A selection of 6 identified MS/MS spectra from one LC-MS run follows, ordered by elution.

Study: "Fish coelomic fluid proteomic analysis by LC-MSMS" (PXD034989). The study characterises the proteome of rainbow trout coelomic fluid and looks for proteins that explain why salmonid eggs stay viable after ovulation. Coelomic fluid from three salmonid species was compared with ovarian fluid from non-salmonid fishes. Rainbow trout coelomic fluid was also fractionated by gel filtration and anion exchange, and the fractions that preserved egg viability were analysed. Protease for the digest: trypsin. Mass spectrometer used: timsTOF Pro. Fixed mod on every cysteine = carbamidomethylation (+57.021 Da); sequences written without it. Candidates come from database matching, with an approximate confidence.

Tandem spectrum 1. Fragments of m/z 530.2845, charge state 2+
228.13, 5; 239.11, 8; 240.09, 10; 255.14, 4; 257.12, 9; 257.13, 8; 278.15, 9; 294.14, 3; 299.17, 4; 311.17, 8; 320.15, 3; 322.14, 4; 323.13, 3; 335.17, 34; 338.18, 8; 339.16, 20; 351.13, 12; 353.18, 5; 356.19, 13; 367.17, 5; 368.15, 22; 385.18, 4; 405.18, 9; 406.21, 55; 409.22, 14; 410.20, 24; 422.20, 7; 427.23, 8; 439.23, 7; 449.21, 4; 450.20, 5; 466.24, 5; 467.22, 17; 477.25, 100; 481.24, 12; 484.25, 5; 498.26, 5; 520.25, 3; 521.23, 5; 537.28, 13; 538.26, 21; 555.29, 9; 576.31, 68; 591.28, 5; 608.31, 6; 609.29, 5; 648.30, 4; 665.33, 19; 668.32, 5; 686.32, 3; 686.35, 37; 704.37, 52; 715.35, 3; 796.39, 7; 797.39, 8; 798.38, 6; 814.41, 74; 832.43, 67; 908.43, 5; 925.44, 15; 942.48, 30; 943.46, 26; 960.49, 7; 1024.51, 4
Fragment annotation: 477.25 [y5], 576.31 [y6], 832.43 [y8], 406.21 [y4], 704.37 [y7], 335.17 [y3], 943.46 [y9-NH3], 339.16 [b3-NH3], 467.22 [b4-NH3], 356.19 [b3], 278.15 [y2], 257.12 [int. QQ], 338.18 [b3-H2O], 427.23 [int. QQVA], 960.49 [y9], 466.24 [b4-H2O], 228.13 [b2], 484.25 [b4], 299.17 [int. QVA], 385.18 [int. QQQ]
Candidates:
1. VQQQVAAGMK: 99%

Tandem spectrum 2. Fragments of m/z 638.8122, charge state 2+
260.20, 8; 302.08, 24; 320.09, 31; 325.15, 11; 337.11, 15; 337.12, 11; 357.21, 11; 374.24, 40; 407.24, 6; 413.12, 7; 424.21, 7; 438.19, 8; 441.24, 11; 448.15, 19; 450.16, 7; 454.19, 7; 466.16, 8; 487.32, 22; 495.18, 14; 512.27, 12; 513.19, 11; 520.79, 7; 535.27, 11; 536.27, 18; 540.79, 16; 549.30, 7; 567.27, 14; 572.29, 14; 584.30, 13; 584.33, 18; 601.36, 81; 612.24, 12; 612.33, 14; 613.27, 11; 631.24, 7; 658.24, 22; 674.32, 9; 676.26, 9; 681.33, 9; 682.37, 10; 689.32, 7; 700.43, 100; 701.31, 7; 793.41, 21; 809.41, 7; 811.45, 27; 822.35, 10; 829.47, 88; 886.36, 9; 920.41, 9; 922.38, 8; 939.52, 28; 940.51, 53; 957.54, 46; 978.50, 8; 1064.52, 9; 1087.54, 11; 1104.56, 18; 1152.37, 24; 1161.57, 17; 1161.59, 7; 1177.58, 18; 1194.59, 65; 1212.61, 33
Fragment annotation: 700.43 [y6], 829.47 [y7], 601.36 [y5], 940.51 [y8-H2O], 374.24 [y3], 302.08 [b3-NH3], 487.32 [y4], 448.15 [b4], 584.33 [y5-NH3], 357.21 [y3-NH3], 513.19 [b5-CH4SO], 1087.54 [y9-H2O], 676.26 [b6], 886.36 [b8-NH3], 260.20 [y2]
Candidates:
1. NGM[Oxidation]EEVNLNIK: 99%

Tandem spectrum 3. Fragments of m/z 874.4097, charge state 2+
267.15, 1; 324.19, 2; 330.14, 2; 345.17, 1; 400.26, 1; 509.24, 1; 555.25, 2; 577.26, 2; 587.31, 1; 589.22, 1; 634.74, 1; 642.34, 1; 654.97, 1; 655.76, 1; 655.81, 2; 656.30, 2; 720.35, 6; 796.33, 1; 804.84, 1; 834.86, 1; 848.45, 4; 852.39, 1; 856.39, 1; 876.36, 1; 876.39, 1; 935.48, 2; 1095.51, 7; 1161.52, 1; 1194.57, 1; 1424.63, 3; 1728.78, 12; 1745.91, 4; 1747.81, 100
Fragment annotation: 1747.81 [parent], 1095.51 [y9], 720.35 [y6], 848.45 [y7], 1424.63 [y12], 935.48 [y8], 324.19 [b3], 1194.57 [y10]
Candidates:
1. [Gln->pyro-Glu]-QLVDDVCSKDETLSR: 90%

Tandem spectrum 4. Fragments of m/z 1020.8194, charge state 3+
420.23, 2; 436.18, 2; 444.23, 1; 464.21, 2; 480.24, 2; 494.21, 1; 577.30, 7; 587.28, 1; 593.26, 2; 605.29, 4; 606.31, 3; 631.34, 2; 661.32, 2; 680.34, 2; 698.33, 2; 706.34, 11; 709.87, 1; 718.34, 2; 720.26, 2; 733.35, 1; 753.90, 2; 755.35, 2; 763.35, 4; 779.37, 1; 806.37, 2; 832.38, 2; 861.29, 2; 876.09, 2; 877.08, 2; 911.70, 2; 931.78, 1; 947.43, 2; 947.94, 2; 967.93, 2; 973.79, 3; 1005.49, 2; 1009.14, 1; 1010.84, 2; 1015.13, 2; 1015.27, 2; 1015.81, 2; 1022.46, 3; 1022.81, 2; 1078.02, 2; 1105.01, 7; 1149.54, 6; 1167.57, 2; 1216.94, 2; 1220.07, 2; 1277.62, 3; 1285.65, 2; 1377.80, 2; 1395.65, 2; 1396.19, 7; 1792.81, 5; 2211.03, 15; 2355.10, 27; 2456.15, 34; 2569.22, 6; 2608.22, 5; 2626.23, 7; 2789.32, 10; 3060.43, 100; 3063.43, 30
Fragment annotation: 3060.43 [parent], 2456.15 [y23], 2355.10 [y22], 2211.03 [y20], 706.34 [b7], 2789.32 [y26], 2626.23 [y25], 577.30 [a6], 1149.54 [y21++], 2569.22 [y24], 1792.81 [y16], 2608.22 [y25-H2O], 763.35 [b8], 605.29 [b6], 755.35 [y14++], 1167.57 [b12], 947.43 [y17++], 832.38 [b9-H2O], 1015.13 [parent-NH3+++], 1220.07 [y23-NH3++], 444.23 [y5-H2O], 587.28 [b6-H2O]
Candidates:
1. AAEYGITGSGIFTPWDSLIHHDTEGNSGK: 90%

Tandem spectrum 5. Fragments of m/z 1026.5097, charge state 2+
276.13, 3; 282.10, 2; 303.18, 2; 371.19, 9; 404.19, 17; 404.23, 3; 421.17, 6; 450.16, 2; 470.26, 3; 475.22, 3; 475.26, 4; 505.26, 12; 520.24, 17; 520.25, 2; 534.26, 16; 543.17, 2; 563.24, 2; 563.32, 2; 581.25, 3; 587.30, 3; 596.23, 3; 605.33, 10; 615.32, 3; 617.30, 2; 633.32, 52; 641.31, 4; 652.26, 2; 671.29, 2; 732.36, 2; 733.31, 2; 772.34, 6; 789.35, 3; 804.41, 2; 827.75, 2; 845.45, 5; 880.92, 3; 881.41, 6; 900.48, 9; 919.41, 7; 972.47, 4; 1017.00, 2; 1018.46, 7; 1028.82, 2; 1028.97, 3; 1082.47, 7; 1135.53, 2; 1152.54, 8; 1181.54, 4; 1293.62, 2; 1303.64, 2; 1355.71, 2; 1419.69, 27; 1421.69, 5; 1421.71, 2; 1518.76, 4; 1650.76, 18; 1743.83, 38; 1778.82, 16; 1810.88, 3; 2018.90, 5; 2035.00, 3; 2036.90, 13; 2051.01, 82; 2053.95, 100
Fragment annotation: 633.32 [b5], 1419.69 [y12], 520.24 [int. QEYV], 534.26 [b4], 605.33 [a5], 371.19 [b3], 900.48 [b8], 1152.54 [y9], 772.34 [y6-NH3], 421.17 [int. QEY], 1518.76 [y13], 1810.88 [y15], 615.32 [b5-H2O], 789.35 [y6]
Candidates:
1. IQEYVPGISYIM[Oxidation]GFYQK: 90%
Looks chimeric with: FYPEDVSEELIQEATQR [z=2] - 303.18 [y2], 404.23 [y3], 475.26 [y4], 652.26 [b5], 732.36 [y6], 845.45 [y7], 1303.64 [y11], 1743.83 [y15]

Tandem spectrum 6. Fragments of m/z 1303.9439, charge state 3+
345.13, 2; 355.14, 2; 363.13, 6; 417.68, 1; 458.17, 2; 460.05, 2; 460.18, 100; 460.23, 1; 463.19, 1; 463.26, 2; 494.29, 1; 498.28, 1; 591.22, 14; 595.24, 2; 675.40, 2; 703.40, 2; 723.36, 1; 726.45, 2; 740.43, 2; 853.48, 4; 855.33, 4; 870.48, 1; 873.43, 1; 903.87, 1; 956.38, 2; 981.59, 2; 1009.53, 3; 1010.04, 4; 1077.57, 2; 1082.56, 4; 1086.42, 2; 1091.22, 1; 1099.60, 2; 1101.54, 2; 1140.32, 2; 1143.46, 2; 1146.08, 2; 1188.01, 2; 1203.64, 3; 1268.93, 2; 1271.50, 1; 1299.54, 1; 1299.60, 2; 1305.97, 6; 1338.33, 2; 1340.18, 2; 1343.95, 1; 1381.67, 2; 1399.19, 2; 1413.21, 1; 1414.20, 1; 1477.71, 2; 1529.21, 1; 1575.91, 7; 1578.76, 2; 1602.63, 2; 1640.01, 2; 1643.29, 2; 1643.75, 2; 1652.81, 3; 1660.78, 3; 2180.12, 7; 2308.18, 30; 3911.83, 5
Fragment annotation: 460.18 [y4], 2308.18 [b20], 591.22 [y5], 1575.91 [b15], 2180.12 [b19], 363.13 [y3], 853.48 [b8], 855.33 [y7], 956.38 [y8], 1602.63 [y14], 1477.71 [b26++], 345.13 [y3-H2O], 981.59 [b9], 1146.08 [b20-NH3++], 1578.76 [b28++], 355.14 [int. PPC], 1413.21 [b25++], 494.29 [b5-NH3], 723.36 [b7-NH3]
Candidates:
1. QVLAVNDLKPAVVEVYDYYQPSDAFETTYMPPCS: 90%